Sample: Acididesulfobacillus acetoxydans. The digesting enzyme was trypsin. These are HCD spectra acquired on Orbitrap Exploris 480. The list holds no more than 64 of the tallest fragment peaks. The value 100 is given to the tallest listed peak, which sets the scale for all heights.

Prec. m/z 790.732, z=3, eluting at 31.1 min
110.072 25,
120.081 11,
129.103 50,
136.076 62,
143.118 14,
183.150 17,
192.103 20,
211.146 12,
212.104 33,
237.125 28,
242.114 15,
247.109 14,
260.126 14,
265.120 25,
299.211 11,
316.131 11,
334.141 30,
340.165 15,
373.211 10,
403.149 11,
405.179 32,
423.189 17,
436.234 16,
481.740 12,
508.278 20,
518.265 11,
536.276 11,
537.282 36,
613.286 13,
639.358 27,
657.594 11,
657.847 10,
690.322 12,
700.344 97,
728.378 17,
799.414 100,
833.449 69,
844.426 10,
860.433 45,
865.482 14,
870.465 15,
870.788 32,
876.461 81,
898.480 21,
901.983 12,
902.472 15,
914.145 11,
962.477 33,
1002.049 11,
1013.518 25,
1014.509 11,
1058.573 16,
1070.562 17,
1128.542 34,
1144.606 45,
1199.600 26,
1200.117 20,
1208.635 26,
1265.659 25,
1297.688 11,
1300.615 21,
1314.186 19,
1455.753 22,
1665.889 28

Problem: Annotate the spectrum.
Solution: 436.234 y3, 537.282 y4, 700.344 y5, 799.414 y6, 898.480 y7, 1013.518 y8, 1128.542 y9, 1300.615 y11, 299.211 b3, 373.211 b7²⁺, 860.433 b8, 1070.562 b10, 728.378 b7-NH3, 143.118 a2, 403.149 int. TADD, 613.286 int. PLTADD, 120.081 imm. F, 136.076 imm. Y

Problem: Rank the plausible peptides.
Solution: GIKFQNGDPLTADDVVYTFNR (confidence 0.99)
Probably co-isolated: YTSALPNQGDLSLHPIGTGPFMFKEWKK, charge 4, m/z 791.41; its peaks: 265.120 b2, 423.189 b4, 536.276 b5, 1297.688 y10, 1455.753 y12, 1665.889 y14